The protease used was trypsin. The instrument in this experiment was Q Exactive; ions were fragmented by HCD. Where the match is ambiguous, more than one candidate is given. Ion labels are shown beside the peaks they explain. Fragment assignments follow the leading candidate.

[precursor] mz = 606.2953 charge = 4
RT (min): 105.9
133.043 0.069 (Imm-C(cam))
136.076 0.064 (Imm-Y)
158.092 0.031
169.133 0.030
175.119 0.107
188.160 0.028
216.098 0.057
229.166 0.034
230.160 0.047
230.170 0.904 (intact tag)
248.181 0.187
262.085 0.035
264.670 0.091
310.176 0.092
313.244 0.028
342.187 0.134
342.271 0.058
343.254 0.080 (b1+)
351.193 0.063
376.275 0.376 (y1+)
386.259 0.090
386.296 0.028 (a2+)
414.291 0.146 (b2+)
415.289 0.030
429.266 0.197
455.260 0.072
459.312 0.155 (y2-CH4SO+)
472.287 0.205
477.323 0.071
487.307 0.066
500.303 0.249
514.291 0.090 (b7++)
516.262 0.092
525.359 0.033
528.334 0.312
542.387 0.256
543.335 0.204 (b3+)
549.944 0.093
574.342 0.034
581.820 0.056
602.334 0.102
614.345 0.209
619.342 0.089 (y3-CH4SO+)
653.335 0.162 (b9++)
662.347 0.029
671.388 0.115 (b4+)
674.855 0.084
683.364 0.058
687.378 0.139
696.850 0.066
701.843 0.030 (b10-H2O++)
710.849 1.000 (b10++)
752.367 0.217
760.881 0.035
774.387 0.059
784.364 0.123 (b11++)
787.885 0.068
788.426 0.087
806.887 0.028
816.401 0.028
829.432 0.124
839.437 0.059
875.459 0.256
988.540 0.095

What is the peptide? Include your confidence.
[+229.1629]-LAEQAERYDDM[+15.9949]ATC[+57.0215]M[+15.9949]K[+229.1629]
Probability: 90%

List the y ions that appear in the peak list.
y1.

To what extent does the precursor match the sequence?
Taking 606.2918 as the calculated m/z, the error equals +5.8 ppm.

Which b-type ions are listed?
b1, b2, b3, b4, b7, b9, b10 and b11.